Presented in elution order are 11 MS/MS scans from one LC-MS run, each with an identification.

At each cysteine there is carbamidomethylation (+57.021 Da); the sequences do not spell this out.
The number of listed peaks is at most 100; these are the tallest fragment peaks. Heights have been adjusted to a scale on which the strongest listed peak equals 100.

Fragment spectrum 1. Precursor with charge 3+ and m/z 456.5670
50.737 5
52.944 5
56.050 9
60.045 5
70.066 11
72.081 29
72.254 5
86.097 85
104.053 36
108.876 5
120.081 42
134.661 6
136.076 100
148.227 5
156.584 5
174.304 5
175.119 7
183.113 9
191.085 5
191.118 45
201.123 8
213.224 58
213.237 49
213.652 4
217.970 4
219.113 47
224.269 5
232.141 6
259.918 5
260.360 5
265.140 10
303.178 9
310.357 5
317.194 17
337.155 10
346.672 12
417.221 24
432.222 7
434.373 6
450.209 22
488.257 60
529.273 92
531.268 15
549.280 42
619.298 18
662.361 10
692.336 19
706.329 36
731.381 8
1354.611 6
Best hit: HTGPGVLSMANAGR
P(correct): 0.99
Competing matches: none in contention
Taxon: Cryptococcus neoformans; Precursor neutral mass: 1366.679 Da
Identified fragments:
* 60.045 = immonium S
* 70.066 = immonium P
* 72.081 = immonium V
* 86.097 = immonium L/I
* 104.053 = immonium M
* 175.119 = y1
* 183.113 = internal LS-H2O
* 201.123 = internal LS
* 232.141 = y2
* 303.178 = y3
* 417.221 = y4
* 450.209 = b5
* 488.257 = y5
* 531.268 = b6-H2O
* 549.280 = b6
* 619.298 = y6
* 662.361 = b7
* 706.329 = y7
* 731.381 = b8-H2O

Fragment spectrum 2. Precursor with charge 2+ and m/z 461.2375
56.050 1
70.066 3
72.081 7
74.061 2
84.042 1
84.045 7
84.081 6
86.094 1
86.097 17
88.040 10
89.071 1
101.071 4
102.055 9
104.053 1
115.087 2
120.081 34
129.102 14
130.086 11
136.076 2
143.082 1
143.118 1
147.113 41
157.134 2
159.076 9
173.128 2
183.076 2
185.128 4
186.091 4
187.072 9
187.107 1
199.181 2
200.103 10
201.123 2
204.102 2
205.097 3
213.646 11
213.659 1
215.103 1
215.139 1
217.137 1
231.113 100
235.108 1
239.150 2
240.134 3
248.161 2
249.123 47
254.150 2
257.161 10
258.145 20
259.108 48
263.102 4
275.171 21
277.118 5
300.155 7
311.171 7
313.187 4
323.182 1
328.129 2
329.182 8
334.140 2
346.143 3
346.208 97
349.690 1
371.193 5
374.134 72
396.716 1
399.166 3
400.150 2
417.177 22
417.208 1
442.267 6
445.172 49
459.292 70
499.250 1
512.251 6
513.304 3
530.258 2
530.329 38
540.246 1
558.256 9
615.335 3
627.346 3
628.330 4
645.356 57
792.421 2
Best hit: EFDALAQK
P(correct): 0.99
Competing matches: none in contention
Taxon: Cryptococcus neoformans; Precursor neutral mass: 920.460 Da
Identified fragments:
* 84.045 = immonium E-H2O
* 84.081 = immonium K-NH3
* 86.097 = immonium L/I
* 88.040 = immonium D
* 101.071 = immonium Q
* 102.055 = a1
* 120.081 = immonium F
* 129.102 = y1-H2O
* 130.086 = y1-NH3
* 147.113 = y1
* 157.134 = internal AL-CO
* 159.076 = internal DA-CO
* 185.128 = internal AL
* 187.072 = internal DA
* 200.103 = internal AQ
* 235.108 = internal FD-CO
* 249.123 = a2
* 257.161 = y2-H2O
* 258.145 = y2-NH3
* 259.108 = b2-H2O
* 263.102 = internal FD
* 275.171 = y2
* 277.118 = b2
* 300.155 = internal DAL
* 313.187 = internal LAQ
* 323.182 = y6^2
* 329.182 = y3-NH3
* 334.140 = internal FDA
* 346.208 = y3
* 371.193 = internal DALA
* 374.134 = b3-H2O
* 396.716 = y7^2
* 442.267 = y4-NH3
* 445.172 = b4-H2O
* 459.292 = y4
* 513.304 = y5-NH3
* 530.329 = y5
* 558.256 = b5-H2O
* 627.346 = y6-H2O
* 628.330 = y6-NH3
* 645.356 = y6
* 792.421 = y7

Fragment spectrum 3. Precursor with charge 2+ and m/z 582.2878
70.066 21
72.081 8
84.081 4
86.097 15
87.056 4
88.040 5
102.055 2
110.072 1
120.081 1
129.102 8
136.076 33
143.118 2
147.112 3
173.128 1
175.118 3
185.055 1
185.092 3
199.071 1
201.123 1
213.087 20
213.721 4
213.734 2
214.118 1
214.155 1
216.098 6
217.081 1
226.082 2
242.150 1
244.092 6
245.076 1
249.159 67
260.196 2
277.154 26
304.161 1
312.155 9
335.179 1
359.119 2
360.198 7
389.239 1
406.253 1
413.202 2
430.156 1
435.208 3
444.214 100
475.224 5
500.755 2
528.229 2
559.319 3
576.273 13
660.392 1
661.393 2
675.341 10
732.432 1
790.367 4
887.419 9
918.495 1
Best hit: YLPDVTDANR
P(correct): 0.99
Competing matches: none in contention
Taxon: Cryptococcus neoformans; Precursor neutral mass: 1162.561 Da
Identified fragments:
* 70.066 = immonium P
* 72.081 = immonium V
* 86.097 = immonium L/I
* 87.056 = immonium N
* 88.040 = immonium D
* 136.076 = immonium Y
* 173.128 = internal VT-CO
* 175.118 = y1
* 185.092 = internal PD-CO
* 199.071 = internal TD-H2O
* 201.123 = internal VT
* 213.087 = internal PD
* 217.081 = internal TD
* 249.159 = a2
* 277.154 = b2
* 312.155 = internal PDV
* 360.198 = y3
* 413.202 = internal PDVT
* 435.208 = y8-H2O^2
* 444.214 = y8^2
* 475.224 = y4
* 500.755 = y9^2
* 528.229 = internal PDVTD
* 576.273 = y5
* 675.341 = y6
* 790.367 = y7
* 887.419 = y8
Another precursor seems to contribute: NEDAASAIELK (2+, m/z 580.79): y1 147.112, b2 244.092, y2 260.196, b3 359.119, y3 389.239, b4 430.156, y6 660.392

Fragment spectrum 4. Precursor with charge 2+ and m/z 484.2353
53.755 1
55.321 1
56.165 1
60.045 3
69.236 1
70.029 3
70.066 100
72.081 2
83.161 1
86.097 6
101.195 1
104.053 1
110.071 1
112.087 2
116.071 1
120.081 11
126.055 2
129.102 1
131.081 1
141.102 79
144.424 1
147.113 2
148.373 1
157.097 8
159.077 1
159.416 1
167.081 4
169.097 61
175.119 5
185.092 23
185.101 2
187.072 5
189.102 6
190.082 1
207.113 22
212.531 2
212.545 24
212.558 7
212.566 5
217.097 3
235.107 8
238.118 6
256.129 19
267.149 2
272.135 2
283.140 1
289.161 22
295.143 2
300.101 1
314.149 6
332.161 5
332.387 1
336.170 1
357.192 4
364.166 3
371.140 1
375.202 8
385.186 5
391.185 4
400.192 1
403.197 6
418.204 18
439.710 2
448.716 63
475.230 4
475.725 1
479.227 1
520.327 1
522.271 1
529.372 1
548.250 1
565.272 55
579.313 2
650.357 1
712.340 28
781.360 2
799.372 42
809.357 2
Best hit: APSFFENR
P(correct): 0.99
Competing matches: none in contention
Taxon: Cryptococcus neoformans; Precursor neutral mass: 966.456 Da
Identified fragments:
* 60.045 = immonium S
* 70.066 = immonium P
* 112.087 = immonium R-NH3
* 120.081 = immonium F
* 141.102 = a2
* 157.097 = internal PS-CO
* 167.081 = internal PS-H2O
* 169.097 = b2
* 175.119 = y1
* 185.092 = internal PS
* 207.113 = internal SF-CO
* 217.097 = internal SF-H2O
* 235.107 = internal SF
* 238.118 = b3-H2O
* 256.129 = b3
* 267.149 = internal FF-CO
* 272.135 = y2-NH3
* 283.140 = y4^2
* 289.161 = y2
* 295.143 = internal FF
* 314.149 = internal PSF-H2O
* 332.161 = internal PSF
* 375.202 = a4
* 385.186 = b4-H2O
* 391.185 = y6-H2O^2
* 400.192 = y6^2
* 403.197 = b4
* 418.204 = y3
* 439.710 = y7-H2O^2
* 448.716 = y7^2
* 475.230 = precursor-H2O^2
* 475.725 = precursor-NH3^2
* 479.227 = internal PSFF
* 548.250 = y4-NH3
* 565.272 = y4
* 712.340 = y5
* 781.360 = y6-H2O
* 799.372 = y6

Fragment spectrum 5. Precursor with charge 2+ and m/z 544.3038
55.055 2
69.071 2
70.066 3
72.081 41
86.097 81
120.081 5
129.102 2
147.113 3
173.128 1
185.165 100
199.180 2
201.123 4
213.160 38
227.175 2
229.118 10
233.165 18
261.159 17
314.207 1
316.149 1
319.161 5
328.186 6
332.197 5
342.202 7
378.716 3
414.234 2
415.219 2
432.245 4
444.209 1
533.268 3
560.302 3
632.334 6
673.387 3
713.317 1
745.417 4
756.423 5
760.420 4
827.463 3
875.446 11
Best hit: VIDSLQLGDK
P(correct): 0.99
Competing matches: none in contention
Taxon: Cryptococcus neoformans; Precursor neutral mass: 1086.593 Da
Identified fragments:
* 72.081 = immonium V
* 86.097 = immonium L/I
* 129.102 = y1-H2O
* 147.113 = y1
* 173.128 = internal SL-CO
* 185.165 = a2
* 201.123 = internal SL
* 213.160 = b2
* 229.118 = internal ID
* 316.149 = internal IDS
* 319.161 = y3
* 328.186 = b3
* 414.234 = y4-H2O
* 415.219 = b4
* 432.245 = y4
* 444.209 = internal DSLQ
* 560.302 = y5
* 673.387 = y6
* 760.420 = y7
* 875.446 = y8

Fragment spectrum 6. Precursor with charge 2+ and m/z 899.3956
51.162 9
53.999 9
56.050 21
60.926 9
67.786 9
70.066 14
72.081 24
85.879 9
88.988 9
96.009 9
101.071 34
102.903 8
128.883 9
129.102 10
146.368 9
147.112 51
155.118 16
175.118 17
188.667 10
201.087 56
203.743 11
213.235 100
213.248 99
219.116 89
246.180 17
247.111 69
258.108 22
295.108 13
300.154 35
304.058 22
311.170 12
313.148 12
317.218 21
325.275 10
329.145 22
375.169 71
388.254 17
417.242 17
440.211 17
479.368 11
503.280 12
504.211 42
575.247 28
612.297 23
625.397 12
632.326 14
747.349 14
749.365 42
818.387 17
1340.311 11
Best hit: M(+15.99)VQEAEEFADEDAAVK
P(correct): 0.99
Competing matches: none in contention
Taxon: Cryptococcus neoformans; Precursor neutral mass: 1796.777 Da
Identified fragments:
* 72.081 = immonium V
* 101.071 = immonium Q
* 129.102 = y1-H2O
* 147.112 = y1
* 219.116 = a2
* 246.180 = y2
* 247.111 = b2
* 258.108 = internal DAA
* 311.170 = b3-CH4SO
* 317.218 = y3
* 329.145 = internal QEA
* 375.169 = b3
* 388.254 = y4
* 440.211 = b4-CH4SO
* 503.280 = y5
* 504.211 = b4
* 575.247 = b5
* 632.326 = y6
* 747.349 = y7
* 818.387 = y8

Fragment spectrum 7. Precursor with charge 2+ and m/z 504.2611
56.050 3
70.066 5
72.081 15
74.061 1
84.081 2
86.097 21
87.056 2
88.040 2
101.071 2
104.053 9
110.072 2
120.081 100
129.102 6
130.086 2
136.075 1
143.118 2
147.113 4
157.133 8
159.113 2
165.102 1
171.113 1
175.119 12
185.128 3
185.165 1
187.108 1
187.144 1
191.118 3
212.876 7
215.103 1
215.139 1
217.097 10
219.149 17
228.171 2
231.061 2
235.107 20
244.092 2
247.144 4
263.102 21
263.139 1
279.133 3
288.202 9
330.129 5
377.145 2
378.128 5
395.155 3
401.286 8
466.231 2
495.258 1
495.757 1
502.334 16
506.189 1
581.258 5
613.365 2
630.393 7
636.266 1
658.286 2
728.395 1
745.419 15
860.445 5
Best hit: FDDQTLLR
P(correct): 0.99
Competing matches: none in contention
Precursor neutral mass: 1006.508 Da
Identified fragments:
* 74.061 = immonium T
* 86.097 = immonium L/I
* 88.040 = immonium D
* 101.071 = immonium Q
* 120.081 = immonium F
* 175.119 = y1
* 187.144 = internal TL-CO
* 215.139 = internal TL
* 231.061 = internal DD
* 235.107 = a2
* 244.092 = internal DQ
* 263.102 = b2
* 288.202 = y2
* 378.128 = b3
* 401.286 = y3
* 495.258 = precursor-H2O^2
* 495.757 = precursor-H2O^2+i
* 502.334 = y4
* 506.189 = b4
* 613.365 = y5-NH3
* 630.393 = y5
* 728.395 = y6-NH3
* 745.419 = y6
* 860.445 = y7

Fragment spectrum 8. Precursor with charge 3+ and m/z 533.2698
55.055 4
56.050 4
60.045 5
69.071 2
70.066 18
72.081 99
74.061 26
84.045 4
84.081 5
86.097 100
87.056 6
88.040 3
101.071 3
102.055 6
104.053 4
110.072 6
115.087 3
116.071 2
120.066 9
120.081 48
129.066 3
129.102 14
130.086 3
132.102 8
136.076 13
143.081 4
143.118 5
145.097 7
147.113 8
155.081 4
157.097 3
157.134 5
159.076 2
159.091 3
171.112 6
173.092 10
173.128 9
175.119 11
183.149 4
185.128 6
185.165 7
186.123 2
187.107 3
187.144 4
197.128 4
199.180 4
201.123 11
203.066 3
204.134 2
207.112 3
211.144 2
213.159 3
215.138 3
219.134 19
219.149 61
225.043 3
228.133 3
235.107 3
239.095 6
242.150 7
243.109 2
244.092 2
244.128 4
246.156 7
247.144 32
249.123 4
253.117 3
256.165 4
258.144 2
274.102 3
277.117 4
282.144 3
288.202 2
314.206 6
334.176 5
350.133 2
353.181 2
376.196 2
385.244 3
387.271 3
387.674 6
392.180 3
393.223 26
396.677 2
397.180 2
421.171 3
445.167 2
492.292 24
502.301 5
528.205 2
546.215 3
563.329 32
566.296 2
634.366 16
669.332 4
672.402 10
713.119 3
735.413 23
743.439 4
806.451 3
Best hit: VFSDAGNTATAAVFAR
P(correct): 0.99
Competing matches: none in contention
Taxon: Cryptococcus neoformans; Precursor neutral mass: 1596.788 Da
Identified fragments:
* 60.045 = immonium S
* 72.081 = immonium V
* 74.061 = immonium T
* 87.056 = immonium N
* 88.040 = immonium D
* 101.071 = internal AG-CO
* 115.087 = internal AA-CO
* 120.081 = immonium F
* 129.066 = internal AG
* 143.081 = internal AA
* 143.118 = internal AV-CO
* 145.097 = internal TA-CO
* 155.081 = internal TA-H2O
* 171.112 = internal AV
* 173.092 = internal TA
* 175.119 = y1
* 203.066 = internal SD
* 207.112 = internal FS-CO
* 219.149 = a2
* 235.107 = internal FS
* 242.150 = internal AAV
* 243.109 = internal AGN
* 244.092 = internal DAG
* 244.128 = internal ATA
* 246.156 = y2
* 247.144 = b2
* 274.102 = internal SDA
* 334.176 = b3
* 350.133 = internal FSD
* 376.196 = y3-NH3
* 393.223 = y3
* 421.171 = internal FSDA
* 492.292 = y4
* 563.329 = y5
* 566.296 = y12-H2O^2
* 634.366 = y6
* 735.413 = y7
* 806.451 = y8

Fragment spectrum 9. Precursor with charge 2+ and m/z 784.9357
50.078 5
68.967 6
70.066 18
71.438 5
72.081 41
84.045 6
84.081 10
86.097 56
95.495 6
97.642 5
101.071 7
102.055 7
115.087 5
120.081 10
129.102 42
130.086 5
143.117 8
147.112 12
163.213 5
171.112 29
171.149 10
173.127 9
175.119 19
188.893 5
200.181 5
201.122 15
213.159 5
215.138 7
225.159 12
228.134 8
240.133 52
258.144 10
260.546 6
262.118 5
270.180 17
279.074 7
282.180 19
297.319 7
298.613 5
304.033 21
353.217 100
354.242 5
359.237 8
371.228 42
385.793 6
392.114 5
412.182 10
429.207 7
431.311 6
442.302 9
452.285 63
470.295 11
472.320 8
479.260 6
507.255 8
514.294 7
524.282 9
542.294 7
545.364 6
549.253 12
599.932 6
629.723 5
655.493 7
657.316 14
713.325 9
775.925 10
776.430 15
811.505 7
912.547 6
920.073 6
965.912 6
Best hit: EKGNIDTPLELAIR
P(correct): 0.99
Competing matches: none in contention
Taxon: Cryptococcus neoformans; Precursor neutral mass: 1567.857 Da
Identified fragments:
* 70.066 = immonium P
* 84.045 = immonium E-H2O
* 84.081 = immonium K-NH3
* 86.097 = immonium L/I
* 102.055 = a1
* 175.119 = y1
* 240.133 = b2-H2O
* 258.144 = b2
* 359.237 = y3
* 412.182 = b4-NH3
* 429.207 = b4
* 472.320 = y4
* 514.294 = y9^2
* 524.282 = b5-H2O
* 542.294 = b5
* 657.316 = b6
* 775.925 = precursor-H2O^2
* 776.430 = precursor-NH3^2
* 811.505 = y7
* 912.547 = y8

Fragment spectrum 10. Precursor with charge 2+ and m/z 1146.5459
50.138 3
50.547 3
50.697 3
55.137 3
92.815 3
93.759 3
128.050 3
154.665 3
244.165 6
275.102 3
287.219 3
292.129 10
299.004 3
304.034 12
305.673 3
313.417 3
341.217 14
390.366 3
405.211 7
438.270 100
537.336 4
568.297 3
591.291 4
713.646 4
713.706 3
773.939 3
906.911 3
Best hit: YQLWENGQSGESNYVVPPPK
P(correct): 0.90
Competing matches: none in contention
Taxon: Cryptococcus neoformans; Precursor neutral mass: 2291.077 Da
Identified fragments:
* 244.165 = y2
* 275.102 = b2-NH3
* 292.129 = b2
* 341.217 = y3
* 405.211 = b3
* 438.270 = y4
* 537.336 = y5
* 591.291 = b4

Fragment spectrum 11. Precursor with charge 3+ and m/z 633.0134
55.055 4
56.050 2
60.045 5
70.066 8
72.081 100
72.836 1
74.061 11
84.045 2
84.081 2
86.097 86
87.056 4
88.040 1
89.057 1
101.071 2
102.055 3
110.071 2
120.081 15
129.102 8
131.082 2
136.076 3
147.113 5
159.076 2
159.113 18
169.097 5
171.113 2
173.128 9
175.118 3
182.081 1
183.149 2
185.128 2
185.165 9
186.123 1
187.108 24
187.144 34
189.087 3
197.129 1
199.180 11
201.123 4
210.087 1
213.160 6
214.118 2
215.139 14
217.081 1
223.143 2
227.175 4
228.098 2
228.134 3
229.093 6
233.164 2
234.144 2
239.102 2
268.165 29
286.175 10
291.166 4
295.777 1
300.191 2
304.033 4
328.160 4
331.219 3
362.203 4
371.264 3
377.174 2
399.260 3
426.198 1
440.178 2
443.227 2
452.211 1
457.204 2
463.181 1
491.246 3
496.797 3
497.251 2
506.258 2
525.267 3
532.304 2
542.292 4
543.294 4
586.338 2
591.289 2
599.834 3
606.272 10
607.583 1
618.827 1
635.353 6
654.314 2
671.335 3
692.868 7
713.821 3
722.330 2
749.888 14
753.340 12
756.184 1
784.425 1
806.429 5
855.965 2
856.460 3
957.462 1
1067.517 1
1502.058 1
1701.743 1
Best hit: VSVLNDALNNIVNAERR
P(correct): 0.99
Competing matches: none in contention
Taxon: Cryptococcus neoformans; Precursor neutral mass: 1896.018 Da
Identified fragments:
* 60.045 = immonium S
* 72.081 = immonium V
* 84.045 = immonium E-H2O
* 86.097 = immonium L/I
* 87.056 = immonium N
* 88.040 = immonium D
* 102.055 = immonium E
* 159.113 = a2
* 169.097 = b2-H2O
* 175.118 = y1
* 185.128 = internal AL
* 185.165 = internal VL-CO
* 186.123 = internal VN-CO
* 187.108 = b2
* 213.160 = internal VL
* 214.118 = internal VN
* 228.134 = internal LN
* 229.093 = internal NN
* 268.165 = b3-H2O
* 286.175 = b3
* 300.191 = internal SVL
* 331.219 = y2
* 371.264 = a4
* 399.260 = b4
* 543.294 = y9^2
* 599.834 = y10^2
* 635.353 = y11^2
* 692.868 = y12^2
* 749.888 = y13^2
* 806.429 = y14^2
* 855.965 = y15^2
* 856.460 = y15^2+i
Another precursor seems to contribute: TLNNVEIGTSLFDEAGSK (3+, m/z 632.32): y1 147.113, b2 215.139, y2 234.144, y3 291.166, y4 362.203, b4 443.227, y5 491.246, b5 542.292, y6 606.272, b6 671.335, y7 753.340

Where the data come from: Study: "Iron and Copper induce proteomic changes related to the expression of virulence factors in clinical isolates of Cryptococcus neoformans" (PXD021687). Derived from Cryptococcus neoformans VNI. The study asks how combined iron and copper exposure changes the cytoplasmic proteome of two clinical isolates of Cryptococcus neoformans var. grubii VNI with high and low pathogenicity. Each isolate was grown in minimal medium with or without 50 µM iron plus 500 µM copper, in four biological replicates, and the conditions were compared by label-free quantitative proteomics. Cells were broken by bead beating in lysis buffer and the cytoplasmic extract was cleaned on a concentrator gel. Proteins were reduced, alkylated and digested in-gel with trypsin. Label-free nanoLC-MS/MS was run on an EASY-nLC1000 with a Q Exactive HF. The sample: strain: clinical isolate 2807 (VNI); material: cytoplasmic protein extract of yeast cells; medium: minimal medium. The peptides result from digestion with trypsin. Instrument: Q Exactive HF.